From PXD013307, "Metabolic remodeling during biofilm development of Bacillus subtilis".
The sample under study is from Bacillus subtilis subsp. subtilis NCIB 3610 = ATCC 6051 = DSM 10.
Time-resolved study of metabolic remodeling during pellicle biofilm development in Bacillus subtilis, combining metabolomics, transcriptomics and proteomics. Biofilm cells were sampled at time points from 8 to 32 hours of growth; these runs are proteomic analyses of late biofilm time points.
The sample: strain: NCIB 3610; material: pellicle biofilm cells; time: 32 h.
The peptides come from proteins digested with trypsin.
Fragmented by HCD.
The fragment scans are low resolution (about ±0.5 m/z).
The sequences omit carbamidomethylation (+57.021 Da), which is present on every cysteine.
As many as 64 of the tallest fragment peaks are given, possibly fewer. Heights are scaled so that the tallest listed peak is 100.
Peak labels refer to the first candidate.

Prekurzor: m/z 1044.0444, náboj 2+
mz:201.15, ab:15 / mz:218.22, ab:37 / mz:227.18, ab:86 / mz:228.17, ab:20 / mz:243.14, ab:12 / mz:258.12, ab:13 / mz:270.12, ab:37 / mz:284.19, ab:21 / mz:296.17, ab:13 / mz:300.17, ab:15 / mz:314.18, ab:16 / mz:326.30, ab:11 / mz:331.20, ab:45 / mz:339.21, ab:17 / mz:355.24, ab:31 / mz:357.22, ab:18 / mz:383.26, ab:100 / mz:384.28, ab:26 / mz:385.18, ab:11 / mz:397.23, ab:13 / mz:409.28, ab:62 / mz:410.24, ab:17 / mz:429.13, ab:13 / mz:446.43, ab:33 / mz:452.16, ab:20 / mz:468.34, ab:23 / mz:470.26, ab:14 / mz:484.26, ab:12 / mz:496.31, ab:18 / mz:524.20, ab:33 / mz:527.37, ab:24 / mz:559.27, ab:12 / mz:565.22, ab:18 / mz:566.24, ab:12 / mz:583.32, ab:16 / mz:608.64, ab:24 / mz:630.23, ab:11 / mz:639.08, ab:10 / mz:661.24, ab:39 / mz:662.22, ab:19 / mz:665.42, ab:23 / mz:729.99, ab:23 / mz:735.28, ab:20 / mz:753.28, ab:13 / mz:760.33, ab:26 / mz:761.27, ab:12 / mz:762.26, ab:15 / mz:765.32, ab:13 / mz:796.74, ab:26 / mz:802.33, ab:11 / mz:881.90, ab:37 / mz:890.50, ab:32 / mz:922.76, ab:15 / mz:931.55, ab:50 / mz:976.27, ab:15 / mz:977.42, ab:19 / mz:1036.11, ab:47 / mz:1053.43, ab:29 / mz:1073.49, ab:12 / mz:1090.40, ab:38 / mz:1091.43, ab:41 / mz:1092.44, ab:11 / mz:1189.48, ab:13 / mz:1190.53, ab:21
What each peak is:
- y3 +SFR, 409.28
- y4 +D, 524.20
- y5 +H, 661.24
- y6 +V, 760.33
- y8 +SE, 976.27
- y9 +N, 1090.40
- y10 +V, 1189.48
- y16++, 881.90
- b2 +II, 227.18
- b3 +V, 326.30
- b4 +G, 383.26
- b5 +I, 496.31
- b6 +S, 583.32
- a4, 355.24
- a5, 468.34
- b4 M+1, 384.28
- y3 M+1, 410.24
- y5 M+1, 662.22
- y6 M+1, 761.27
Top hit: IIVGISLDSVNSEVHDSFR, probability 99%
Calculated monoisotopic mass: 2086.0695 Da
Mass error: +2.3 ppm
Protein: Antilisterial bacteriocin subtilosin biosynthesis protein AlbA (albA, P71011)
Organism: Bacillus subtilis
Order taken from the database: L7-S9, S12-E13, S17-R19